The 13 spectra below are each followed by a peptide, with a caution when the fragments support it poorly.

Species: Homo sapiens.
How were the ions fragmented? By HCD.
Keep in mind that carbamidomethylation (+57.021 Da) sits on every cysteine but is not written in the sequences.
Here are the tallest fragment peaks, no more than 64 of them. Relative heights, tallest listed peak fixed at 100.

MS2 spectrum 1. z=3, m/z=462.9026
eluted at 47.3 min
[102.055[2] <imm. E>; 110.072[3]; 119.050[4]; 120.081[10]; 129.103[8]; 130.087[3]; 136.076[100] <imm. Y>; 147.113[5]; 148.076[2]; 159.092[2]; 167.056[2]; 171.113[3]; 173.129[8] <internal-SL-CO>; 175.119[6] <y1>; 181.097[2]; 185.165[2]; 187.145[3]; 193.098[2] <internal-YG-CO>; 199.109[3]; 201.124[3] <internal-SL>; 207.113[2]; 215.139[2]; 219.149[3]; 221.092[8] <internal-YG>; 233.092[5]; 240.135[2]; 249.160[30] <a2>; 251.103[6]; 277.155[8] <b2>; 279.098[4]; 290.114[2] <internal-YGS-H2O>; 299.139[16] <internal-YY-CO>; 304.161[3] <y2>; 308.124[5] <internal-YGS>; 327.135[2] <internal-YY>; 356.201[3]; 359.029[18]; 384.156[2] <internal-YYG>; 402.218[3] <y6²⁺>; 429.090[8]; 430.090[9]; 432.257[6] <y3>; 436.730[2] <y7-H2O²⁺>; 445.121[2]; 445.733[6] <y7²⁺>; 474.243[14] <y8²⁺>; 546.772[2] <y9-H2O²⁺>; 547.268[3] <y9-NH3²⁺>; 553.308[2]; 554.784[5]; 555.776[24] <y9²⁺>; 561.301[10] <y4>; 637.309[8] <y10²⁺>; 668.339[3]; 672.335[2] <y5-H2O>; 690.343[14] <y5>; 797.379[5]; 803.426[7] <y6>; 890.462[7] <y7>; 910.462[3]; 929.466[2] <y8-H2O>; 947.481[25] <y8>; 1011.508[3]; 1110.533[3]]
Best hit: IYYGSLEEKER
Confidence in the match: 99%
Other contenders: nothing close

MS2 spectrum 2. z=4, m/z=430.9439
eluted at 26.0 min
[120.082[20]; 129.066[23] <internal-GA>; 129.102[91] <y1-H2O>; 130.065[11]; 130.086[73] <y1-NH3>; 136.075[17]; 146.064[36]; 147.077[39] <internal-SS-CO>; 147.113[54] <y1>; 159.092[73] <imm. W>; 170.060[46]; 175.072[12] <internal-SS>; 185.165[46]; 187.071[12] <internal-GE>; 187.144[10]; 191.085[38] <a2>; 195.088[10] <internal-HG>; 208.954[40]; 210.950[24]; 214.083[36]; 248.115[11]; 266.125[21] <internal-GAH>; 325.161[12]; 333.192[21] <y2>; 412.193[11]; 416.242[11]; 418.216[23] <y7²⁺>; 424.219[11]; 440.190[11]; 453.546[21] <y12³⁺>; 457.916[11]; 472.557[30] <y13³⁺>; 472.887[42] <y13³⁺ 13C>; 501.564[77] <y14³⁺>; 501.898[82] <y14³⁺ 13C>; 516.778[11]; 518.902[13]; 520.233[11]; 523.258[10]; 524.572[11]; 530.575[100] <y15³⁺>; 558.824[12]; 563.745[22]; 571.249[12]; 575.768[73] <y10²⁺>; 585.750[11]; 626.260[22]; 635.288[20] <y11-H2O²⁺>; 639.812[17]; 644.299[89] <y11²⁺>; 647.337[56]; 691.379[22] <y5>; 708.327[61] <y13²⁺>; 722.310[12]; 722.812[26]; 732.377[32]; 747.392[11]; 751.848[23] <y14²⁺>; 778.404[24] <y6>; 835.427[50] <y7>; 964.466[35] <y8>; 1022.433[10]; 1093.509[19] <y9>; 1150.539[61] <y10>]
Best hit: MSSGAHGEEGSARMWK
Confidence in the match: 99%
Other contenders: nothing close

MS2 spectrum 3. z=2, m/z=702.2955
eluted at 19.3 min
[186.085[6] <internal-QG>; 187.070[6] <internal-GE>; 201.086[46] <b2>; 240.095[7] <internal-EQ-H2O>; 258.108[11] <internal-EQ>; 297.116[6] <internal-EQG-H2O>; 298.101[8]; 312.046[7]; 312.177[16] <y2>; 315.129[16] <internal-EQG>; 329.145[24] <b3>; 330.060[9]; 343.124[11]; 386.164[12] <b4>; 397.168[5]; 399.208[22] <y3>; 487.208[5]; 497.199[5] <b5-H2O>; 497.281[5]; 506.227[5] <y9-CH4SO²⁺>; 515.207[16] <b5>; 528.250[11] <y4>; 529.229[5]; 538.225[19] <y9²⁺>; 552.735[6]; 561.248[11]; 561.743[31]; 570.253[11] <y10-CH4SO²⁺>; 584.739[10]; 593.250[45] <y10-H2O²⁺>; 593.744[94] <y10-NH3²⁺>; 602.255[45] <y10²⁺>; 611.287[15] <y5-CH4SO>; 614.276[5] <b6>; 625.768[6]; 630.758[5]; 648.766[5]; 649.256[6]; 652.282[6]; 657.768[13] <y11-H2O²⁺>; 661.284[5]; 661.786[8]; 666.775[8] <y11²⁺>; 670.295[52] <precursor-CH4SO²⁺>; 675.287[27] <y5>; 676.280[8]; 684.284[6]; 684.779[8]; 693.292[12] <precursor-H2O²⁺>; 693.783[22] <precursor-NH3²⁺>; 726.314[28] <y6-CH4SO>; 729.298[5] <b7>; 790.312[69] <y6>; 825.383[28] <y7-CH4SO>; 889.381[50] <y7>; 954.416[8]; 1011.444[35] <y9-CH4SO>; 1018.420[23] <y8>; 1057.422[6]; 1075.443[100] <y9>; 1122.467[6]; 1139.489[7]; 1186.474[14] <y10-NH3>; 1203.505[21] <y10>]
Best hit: AEQGEVDM[+15.9949]ESHR
Confidence in the match: 99%
Other contenders: nothing close

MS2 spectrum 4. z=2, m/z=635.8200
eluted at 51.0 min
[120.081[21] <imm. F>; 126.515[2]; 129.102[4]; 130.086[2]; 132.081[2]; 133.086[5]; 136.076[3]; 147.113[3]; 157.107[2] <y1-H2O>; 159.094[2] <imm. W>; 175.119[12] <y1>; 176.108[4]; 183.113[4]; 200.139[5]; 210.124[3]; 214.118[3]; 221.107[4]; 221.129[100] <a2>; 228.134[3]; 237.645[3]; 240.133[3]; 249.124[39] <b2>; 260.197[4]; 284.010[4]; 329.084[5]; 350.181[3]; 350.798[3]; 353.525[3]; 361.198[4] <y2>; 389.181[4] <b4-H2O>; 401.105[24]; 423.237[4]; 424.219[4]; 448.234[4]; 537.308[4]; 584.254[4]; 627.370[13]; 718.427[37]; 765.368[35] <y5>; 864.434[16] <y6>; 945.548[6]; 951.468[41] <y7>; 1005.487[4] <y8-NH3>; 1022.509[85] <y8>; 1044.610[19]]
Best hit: TFASVEQFWR
Confidence in the match: 90%
Other contenders: nothing close

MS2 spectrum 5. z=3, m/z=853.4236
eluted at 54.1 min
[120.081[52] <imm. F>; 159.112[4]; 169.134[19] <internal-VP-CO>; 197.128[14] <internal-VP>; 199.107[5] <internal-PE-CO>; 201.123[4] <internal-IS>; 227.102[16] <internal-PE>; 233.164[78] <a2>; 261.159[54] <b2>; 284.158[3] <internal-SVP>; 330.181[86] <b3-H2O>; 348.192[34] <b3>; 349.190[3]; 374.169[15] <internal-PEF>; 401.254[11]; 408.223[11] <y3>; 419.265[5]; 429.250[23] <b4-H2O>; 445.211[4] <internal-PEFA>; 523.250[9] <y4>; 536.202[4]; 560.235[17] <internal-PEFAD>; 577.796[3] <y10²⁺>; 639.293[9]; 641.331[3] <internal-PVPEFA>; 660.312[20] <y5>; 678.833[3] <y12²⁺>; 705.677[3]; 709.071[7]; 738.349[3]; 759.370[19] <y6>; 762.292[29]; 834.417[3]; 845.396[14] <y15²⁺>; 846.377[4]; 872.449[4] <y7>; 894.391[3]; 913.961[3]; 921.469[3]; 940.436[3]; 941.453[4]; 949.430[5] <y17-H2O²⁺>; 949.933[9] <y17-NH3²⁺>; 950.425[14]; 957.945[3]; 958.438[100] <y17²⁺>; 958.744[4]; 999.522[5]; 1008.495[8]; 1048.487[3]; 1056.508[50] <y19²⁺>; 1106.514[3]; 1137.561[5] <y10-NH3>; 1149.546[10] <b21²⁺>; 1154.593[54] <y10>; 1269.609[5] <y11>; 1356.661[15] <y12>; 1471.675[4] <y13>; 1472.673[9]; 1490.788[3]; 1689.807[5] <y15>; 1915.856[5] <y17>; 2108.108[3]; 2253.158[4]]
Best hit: FISVPVPEFADSDPANIVHDFNK
Confidence in the match: 99%
Other contenders: nothing close

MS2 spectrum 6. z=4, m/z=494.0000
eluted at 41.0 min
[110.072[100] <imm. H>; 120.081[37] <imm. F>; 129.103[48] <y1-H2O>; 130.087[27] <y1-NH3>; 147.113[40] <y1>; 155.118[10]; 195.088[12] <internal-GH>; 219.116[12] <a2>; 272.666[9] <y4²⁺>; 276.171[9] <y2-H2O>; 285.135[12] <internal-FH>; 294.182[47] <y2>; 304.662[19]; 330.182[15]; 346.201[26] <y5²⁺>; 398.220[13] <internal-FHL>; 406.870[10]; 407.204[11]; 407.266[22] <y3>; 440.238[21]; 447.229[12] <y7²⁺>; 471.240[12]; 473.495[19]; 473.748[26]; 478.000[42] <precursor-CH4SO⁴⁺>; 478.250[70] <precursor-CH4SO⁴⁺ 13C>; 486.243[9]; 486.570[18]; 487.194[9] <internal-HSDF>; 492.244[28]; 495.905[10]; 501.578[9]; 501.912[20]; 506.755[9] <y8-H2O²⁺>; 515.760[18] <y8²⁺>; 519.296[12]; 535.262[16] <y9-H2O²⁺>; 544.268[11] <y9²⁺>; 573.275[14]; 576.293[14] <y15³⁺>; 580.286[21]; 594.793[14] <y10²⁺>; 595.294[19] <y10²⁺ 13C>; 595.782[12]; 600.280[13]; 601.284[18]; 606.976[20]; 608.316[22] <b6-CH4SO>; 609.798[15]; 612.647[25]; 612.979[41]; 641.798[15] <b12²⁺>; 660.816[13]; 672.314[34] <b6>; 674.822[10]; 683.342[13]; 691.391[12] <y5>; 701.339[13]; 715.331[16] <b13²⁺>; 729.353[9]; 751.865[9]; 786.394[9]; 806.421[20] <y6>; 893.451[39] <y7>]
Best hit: M[+15.9949]VRPGDLTGHSDFHLFK
Confidence in the match: 99%
Other contenders: nothing close

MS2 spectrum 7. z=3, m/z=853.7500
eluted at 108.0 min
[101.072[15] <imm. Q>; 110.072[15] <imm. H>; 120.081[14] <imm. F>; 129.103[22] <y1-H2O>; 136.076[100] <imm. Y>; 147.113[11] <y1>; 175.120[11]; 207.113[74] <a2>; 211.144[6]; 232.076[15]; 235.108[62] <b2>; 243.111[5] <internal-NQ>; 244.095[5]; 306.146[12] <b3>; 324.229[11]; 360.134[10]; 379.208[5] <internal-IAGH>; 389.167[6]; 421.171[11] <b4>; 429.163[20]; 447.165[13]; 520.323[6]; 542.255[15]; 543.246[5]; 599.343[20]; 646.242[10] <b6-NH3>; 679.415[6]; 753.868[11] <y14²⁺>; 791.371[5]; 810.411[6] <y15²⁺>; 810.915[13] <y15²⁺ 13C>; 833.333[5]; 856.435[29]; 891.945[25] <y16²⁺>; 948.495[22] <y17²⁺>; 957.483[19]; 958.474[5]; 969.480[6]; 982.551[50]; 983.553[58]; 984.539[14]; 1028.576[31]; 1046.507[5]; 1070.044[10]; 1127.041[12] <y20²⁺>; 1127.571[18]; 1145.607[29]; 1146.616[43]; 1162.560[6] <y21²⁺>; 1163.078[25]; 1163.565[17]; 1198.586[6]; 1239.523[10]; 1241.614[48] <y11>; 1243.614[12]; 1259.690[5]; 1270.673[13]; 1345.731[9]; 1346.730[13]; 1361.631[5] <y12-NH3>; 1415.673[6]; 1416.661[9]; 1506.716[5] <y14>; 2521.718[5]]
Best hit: YAADNQIYIAGHPAFVNYSTSQK via the M+1 peak
Confidence in the match: 80%
Other contenders: YAADN[+0.9840]QIYIAGHPAFVNYSTSQK [5%]; none of these [15%]
The 1 Da shift has two readings: isotope or deamidation.

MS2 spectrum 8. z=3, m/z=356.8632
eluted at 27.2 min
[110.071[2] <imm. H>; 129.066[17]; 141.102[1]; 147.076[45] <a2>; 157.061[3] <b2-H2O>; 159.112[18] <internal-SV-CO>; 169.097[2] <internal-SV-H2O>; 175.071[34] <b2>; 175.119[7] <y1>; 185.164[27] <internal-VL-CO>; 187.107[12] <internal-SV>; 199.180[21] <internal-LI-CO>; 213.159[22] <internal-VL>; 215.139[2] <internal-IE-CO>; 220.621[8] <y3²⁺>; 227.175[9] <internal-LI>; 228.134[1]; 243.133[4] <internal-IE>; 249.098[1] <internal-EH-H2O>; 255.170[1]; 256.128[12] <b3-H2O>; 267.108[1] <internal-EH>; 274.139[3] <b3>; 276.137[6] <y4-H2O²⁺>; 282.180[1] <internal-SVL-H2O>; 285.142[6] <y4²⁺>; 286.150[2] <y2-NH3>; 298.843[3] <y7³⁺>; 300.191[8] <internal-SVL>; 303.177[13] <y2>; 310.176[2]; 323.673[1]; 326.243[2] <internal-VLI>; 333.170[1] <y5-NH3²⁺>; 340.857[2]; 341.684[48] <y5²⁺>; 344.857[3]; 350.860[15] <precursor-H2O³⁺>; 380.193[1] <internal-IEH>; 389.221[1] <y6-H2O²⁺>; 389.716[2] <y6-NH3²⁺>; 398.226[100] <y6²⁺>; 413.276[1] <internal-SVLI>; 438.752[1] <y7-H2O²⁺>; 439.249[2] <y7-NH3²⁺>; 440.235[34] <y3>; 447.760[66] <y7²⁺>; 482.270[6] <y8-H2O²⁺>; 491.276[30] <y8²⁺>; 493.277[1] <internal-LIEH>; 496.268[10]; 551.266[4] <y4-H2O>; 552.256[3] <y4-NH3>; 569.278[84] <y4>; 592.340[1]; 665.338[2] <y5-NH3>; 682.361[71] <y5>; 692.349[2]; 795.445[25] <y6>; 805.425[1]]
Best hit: SSVLIEHQR
Confidence in the match: 99%
Other contenders: nothing close

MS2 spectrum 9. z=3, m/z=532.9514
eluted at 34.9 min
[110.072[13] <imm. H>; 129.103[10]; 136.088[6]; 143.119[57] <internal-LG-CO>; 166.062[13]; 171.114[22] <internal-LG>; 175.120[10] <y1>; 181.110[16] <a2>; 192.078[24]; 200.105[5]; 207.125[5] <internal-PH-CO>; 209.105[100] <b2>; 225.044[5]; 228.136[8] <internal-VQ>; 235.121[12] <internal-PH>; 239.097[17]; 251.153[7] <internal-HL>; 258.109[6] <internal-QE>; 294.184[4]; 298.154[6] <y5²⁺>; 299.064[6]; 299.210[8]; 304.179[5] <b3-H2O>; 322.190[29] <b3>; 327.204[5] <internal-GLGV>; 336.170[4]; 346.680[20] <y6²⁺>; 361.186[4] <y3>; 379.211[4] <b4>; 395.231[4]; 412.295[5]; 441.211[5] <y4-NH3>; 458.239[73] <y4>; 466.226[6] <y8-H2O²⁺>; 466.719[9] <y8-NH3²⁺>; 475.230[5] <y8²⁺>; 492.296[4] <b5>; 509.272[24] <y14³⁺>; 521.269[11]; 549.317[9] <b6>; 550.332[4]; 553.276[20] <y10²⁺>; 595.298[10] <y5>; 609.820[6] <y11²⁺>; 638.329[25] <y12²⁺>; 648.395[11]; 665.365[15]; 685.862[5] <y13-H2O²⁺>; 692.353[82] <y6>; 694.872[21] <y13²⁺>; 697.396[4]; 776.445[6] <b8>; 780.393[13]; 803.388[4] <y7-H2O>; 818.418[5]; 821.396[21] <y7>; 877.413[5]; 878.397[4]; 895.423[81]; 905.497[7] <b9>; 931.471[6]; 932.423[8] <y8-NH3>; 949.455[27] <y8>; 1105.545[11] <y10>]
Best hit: AHLGLGVQEPHPGER
Confidence in the match: 99%
Other contenders: nothing close

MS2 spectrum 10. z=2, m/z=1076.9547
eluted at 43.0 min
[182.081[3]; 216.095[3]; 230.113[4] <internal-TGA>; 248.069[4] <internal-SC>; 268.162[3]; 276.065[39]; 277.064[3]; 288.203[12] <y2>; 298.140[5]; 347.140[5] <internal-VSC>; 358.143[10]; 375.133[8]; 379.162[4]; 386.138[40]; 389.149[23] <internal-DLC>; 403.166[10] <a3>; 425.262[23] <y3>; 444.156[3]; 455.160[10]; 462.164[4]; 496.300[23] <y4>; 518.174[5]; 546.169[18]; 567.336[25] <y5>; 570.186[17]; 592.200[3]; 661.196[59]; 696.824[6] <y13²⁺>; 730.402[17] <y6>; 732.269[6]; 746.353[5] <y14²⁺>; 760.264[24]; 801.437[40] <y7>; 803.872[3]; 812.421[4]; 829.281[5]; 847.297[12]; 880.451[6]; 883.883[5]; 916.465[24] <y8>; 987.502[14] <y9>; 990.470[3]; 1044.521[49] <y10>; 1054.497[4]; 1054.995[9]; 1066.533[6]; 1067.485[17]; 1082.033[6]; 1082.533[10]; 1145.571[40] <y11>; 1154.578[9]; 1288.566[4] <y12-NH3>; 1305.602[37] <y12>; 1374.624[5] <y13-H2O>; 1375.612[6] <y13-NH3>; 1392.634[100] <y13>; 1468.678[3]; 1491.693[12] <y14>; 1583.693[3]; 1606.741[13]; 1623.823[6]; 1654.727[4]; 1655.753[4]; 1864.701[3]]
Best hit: [+42.0106]-CDLCAVSCTGADAYAAHIR
Confidence in the match: 90%
Other contenders: nothing close

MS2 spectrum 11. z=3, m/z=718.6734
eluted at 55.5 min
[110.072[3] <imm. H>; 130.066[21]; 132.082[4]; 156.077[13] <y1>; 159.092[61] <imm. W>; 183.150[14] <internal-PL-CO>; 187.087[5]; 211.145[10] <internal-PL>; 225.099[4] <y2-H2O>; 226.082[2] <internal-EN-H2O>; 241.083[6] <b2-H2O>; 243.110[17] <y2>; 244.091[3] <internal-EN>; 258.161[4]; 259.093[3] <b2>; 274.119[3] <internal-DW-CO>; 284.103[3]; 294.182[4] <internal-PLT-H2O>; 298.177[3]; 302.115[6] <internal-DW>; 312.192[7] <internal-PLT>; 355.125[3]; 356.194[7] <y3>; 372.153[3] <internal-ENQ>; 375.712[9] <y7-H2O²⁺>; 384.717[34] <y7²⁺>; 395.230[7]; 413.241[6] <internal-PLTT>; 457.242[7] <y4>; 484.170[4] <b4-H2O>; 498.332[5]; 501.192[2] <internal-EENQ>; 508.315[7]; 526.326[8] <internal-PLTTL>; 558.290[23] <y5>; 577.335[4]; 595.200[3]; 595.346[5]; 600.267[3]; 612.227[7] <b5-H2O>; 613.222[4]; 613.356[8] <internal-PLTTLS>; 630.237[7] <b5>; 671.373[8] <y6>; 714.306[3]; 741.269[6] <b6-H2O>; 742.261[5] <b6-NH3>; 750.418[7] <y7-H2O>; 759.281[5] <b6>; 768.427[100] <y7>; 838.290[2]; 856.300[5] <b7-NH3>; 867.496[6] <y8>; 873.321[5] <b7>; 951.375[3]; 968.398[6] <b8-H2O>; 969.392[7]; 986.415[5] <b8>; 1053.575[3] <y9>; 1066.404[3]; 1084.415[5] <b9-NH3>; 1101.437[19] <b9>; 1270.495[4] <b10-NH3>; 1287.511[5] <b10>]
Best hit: EEENQENLDWVPLTTLSH
Confidence in the match: 99%
Other contenders: nothing close

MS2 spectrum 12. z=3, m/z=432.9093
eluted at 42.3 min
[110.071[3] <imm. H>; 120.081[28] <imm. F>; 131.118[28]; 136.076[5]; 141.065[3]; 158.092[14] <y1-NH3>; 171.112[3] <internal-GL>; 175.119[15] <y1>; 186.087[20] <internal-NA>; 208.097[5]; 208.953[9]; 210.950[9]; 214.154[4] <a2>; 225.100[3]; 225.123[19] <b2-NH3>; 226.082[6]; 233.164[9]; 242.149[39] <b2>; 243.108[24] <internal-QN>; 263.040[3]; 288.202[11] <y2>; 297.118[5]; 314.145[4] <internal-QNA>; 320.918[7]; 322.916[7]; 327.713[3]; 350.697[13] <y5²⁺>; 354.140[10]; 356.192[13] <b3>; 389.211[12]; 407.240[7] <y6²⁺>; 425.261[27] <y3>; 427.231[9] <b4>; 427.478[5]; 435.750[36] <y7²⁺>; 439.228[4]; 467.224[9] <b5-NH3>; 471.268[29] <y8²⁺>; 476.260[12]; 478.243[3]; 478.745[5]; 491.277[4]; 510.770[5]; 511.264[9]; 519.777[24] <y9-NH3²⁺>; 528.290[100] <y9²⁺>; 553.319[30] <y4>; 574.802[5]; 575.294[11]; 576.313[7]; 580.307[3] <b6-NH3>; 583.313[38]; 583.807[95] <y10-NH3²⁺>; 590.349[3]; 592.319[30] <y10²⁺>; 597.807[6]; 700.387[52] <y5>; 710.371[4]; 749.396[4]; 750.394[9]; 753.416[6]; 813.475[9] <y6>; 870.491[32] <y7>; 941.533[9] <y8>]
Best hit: IQNAGLFQHLR
Confidence in the match: 99%
Other contenders: nothing close

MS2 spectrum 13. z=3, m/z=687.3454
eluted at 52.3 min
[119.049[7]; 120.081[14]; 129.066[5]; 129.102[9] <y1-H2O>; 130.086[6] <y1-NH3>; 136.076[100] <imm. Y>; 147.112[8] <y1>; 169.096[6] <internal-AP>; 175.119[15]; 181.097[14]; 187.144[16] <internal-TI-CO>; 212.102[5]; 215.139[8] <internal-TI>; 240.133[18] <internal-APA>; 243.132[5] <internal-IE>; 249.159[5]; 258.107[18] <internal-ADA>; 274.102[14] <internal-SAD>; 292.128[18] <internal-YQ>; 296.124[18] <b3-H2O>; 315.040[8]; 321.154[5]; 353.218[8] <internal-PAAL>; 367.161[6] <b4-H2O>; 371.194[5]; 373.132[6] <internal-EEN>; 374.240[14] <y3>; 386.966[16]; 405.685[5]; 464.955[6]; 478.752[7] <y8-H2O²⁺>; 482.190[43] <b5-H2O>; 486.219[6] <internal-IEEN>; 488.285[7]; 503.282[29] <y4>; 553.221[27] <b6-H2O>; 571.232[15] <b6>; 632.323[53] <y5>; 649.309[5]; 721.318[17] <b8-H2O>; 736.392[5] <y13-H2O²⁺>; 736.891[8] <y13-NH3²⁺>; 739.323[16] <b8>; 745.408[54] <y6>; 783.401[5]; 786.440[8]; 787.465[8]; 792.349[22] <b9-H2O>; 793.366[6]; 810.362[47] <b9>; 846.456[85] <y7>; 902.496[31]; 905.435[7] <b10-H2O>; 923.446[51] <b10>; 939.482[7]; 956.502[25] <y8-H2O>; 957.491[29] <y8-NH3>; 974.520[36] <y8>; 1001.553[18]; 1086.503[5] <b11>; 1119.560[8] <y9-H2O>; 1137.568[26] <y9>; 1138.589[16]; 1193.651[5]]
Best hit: EPSADAPAALYQTIEENIK
Confidence in the match: 99%
Other contenders: nothing close